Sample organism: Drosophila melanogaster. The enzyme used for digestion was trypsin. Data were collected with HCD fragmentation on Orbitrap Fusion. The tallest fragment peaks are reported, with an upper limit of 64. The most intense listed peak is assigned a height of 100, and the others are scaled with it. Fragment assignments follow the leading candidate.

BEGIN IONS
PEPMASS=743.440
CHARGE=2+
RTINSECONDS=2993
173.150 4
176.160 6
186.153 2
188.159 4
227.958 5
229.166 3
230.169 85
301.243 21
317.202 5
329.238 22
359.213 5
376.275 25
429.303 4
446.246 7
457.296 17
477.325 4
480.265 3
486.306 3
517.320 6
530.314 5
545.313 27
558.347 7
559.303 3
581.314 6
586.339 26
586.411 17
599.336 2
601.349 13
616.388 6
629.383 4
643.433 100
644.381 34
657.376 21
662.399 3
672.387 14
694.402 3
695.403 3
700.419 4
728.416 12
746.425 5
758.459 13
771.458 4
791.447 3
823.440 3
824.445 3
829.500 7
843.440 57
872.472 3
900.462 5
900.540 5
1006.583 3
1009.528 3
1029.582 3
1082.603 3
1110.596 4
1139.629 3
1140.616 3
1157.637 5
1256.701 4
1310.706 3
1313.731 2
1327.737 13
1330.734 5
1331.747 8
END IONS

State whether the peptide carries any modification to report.
Yep: a TMT 6/10/11-plex tag on the N-terminus, deamidation on N6 and a TMT 6/10/11-plex tag on K10.

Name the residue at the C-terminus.
Lysine (K)

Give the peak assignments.
376.275: y1 +K[TMT6plex], 586.411: y3 +PL, 643.433: y4 +G, 758.459: y5 +N[Deamidated], 829.500: y6 +A, 900.540: y7 +A, 1029.582: y8 +E, 1157.637: y9 +Q, 329.238: b1 +[TMT6plex]-V, 457.296: b2 +Q, 586.339: b3 +E, 657.376: b4 +A, 728.416: b5 +A, 843.440: b6 +N[Deamidated], 900.462: b7 +G, 1110.596: b9 +PL, 1139.629: y9-18, 1140.616: y9-17, 301.243: a1, 429.303: a2, 558.347: a3, 629.383: a4, 700.419: a5, 872.472: a7, 1082.603: a9, 230.169: tag ion

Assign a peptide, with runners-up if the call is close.
[TMT6plex]-VQEAAN[Deamidated]GPLK[TMT6plex]
Probability correct: 99%

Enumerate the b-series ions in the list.
b1, b2, b3, b4, b5, b6, b7 and b9.

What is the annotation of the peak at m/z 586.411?
Peak m/z 586.411 -> y3: the last 3 residues (PLK), charge 1+.